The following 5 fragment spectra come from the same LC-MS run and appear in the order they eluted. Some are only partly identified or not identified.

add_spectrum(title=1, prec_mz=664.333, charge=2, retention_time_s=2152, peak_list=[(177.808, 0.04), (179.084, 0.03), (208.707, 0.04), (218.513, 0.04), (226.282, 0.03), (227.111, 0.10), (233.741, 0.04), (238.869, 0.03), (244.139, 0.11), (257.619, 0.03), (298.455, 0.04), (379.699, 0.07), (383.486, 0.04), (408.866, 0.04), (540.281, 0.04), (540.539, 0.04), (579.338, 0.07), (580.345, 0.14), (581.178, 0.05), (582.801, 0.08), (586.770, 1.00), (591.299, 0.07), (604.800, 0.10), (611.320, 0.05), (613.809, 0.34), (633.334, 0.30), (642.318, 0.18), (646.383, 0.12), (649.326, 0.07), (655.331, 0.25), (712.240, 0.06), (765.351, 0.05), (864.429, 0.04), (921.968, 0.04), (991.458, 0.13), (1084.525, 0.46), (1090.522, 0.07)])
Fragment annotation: -
Ranked matches: unidentified
Observed mass: 1326.651 Da

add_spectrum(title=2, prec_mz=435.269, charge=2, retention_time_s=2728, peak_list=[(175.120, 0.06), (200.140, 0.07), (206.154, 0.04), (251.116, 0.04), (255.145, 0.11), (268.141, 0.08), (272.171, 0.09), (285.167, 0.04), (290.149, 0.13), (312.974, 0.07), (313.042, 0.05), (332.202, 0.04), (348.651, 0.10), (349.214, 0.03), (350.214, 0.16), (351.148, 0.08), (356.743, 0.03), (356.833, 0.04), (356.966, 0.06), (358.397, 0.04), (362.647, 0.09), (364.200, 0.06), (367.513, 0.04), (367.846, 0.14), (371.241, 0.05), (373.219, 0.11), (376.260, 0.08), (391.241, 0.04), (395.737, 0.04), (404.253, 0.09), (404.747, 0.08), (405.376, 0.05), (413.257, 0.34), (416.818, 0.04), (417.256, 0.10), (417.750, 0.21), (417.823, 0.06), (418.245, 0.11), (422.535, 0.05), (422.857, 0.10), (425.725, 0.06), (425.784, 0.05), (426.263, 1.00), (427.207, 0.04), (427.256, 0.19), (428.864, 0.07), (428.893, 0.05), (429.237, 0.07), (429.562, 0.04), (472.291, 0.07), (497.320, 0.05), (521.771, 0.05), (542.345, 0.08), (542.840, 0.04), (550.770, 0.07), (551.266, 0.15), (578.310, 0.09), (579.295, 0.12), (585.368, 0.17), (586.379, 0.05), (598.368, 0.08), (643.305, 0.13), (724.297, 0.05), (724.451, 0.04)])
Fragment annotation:
m/z 175.120: y1 +R
m/z 272.171: y2 +P
m/z 373.219: y3 +T
m/z 472.291: y4 +V
m/z 585.368: y5 +L
m/z 371.241: y6(2+) +R
m/z 285.167: b2 +QR
m/z 497.320: b4 +LV
m/z 598.368: b5 +T
m/z 255.145: y2-NH3
m/z 724.451: y6-NH3
m/z 268.141: b2-NH3
m/z 426.263: precursor-H2O(2+)
Ranked matches:
1. QRLVTPR (90%)
Molecular formula: C37H68N14O10
Explained intensity: 32%
Observed mass: 868.523 Da

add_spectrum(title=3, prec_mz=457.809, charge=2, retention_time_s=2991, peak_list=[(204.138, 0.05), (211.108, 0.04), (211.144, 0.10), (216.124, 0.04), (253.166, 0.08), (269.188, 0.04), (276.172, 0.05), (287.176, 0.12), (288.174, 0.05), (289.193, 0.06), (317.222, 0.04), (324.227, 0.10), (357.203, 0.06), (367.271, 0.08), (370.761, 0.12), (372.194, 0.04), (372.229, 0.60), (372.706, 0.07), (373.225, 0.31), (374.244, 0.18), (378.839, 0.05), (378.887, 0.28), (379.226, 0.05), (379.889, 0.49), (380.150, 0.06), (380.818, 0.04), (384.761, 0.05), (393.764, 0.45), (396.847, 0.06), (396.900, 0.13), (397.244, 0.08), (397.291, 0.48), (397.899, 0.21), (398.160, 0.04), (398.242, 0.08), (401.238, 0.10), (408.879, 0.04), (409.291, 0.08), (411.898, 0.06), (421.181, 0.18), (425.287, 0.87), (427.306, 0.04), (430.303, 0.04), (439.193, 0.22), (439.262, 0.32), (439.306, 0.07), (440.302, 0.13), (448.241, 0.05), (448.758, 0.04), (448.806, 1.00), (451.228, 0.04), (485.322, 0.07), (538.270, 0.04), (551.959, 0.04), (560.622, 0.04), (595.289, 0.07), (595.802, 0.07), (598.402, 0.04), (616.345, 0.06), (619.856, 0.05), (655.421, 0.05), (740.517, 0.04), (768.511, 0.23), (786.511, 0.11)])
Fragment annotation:
m/z 204.138: y2 +GK
m/z 317.222: y3 +L
m/z 430.303: y4 +L
m/z 786.511: y7 +SRI
m/z 393.764: y7(2+)
m/z 372.229: b3 +KSR
m/z 485.322: b4 +I
m/z 598.402: b5 +L
m/z 768.511: b7 +LG
m/z 384.761: b7(2+)
m/z 740.517: a7
m/z 448.806: precursor-H2O(2+)
Ranked matches:
1. KSRILLGK (65%)
Observed mass: 913.603 Da

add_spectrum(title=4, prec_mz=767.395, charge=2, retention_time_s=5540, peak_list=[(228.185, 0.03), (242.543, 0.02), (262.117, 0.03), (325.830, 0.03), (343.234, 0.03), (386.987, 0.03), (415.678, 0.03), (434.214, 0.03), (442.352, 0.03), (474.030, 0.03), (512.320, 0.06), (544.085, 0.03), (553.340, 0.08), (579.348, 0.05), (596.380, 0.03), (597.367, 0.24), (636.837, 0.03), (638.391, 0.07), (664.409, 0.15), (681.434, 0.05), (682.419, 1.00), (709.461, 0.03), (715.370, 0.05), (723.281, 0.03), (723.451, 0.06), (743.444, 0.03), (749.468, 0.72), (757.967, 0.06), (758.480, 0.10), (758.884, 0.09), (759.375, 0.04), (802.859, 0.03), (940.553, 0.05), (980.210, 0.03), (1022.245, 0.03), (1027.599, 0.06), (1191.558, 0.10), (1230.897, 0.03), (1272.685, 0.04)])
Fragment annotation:
m/z 343.234: y3 +PVK
m/z 940.553: y9
m/z 1027.599: y10 +S
m/z 1272.685: y12 +NM
m/z 636.837: y12(2+)
m/z 262.117: b2 +NF
m/z 1191.558: b11
m/z 749.468: y7-NH3
m/z 758.884: precursor-NH3(2+)
Ranked matches:
1. NFNMSSSRGPLPVK (80%)
Observed mass: 1532.775 Da

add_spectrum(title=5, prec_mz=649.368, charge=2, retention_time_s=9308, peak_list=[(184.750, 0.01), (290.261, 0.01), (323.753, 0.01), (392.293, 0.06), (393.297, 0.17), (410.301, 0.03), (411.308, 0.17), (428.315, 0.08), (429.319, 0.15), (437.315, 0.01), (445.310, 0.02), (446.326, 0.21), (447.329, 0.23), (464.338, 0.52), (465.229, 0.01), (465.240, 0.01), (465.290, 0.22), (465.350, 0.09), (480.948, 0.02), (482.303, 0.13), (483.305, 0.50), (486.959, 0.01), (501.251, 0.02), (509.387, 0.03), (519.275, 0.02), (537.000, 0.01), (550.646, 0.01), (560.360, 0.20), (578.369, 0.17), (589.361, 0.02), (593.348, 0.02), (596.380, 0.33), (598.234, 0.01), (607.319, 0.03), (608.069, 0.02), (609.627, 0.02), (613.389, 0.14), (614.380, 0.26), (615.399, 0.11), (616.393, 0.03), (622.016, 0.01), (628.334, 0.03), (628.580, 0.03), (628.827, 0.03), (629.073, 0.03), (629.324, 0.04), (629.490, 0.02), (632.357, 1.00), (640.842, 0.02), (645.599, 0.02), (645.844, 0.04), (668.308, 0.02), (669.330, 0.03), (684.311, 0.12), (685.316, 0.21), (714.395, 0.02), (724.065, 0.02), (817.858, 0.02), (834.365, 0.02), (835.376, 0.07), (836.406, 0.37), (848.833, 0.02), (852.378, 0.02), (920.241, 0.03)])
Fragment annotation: -
Ranked matches: not identified
Observed mass: 1296.721 Da

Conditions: The sample was taken from Homo sapiens. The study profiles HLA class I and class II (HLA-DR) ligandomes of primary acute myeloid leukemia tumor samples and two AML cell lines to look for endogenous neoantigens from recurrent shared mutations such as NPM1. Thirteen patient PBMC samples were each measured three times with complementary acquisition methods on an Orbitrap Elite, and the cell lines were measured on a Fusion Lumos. Recorded for this sample: material: peripheral blood mononuclear cells; clinical group: acute myeloid leukemia; extract: HLA-bound peptides (immunoprecipitation). Proteolytic digestion was not part of the sample preparation. The experiment used CID for fragmentation.